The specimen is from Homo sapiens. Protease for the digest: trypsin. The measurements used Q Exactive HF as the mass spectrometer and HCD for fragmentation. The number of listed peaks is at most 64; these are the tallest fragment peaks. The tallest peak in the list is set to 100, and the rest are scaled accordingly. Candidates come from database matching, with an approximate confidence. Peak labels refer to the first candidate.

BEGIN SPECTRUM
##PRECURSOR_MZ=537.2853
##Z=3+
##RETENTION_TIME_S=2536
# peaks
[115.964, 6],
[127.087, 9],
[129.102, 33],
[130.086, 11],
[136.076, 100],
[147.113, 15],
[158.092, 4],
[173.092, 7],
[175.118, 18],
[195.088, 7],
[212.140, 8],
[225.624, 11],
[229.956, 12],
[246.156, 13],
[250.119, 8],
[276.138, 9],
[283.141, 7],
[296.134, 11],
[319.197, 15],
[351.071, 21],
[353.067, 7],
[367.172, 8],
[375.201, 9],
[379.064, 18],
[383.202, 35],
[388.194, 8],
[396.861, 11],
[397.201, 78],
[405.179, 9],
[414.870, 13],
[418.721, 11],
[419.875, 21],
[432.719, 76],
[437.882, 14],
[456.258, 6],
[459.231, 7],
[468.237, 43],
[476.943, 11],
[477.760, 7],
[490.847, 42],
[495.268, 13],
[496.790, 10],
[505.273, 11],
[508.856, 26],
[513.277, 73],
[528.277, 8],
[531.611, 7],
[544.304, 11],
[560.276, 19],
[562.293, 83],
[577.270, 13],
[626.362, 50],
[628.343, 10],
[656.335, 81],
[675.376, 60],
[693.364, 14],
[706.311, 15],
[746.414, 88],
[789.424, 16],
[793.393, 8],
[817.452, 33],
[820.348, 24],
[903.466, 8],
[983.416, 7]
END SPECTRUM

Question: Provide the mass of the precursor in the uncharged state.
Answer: Computed: 1608.834 Da. Method: (m/z − 1.00728) × 3.

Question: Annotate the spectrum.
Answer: y1-NH3 at 158.092, internal-TA at 173.092, y1 at 175.118, b6-H2O²⁺ at 388.194, b6²⁺ at 397.201, b7²⁺ at 432.719, b8-H2O²⁺ at 459.231, b8²⁺ at 468.237, y10²⁺ at 477.760, y5 at 505.273, b4 at 528.277, prec-NH3³⁺ at 531.611, y6 at 562.293, a5 at 628.343, b5 at 656.335, y7 at 675.376, y8 at 746.414, b6 at 793.393, y9 at 817.452

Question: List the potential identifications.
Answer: ERELQHAALGGTATR
Certainty: near certain
Probably co-isolated: M[Oxidation]KETAENYLGHTAK [z=3] - y1 at 147.113, b2 at 276.138, y3 at 319.197, b3 at 405.179, y4 at 456.258, y5 at 513.277, y6 at 626.362, b6 at 706.311, y7 at 789.424, b7 at 820.348, y8 at 903.466, b8 at 983.416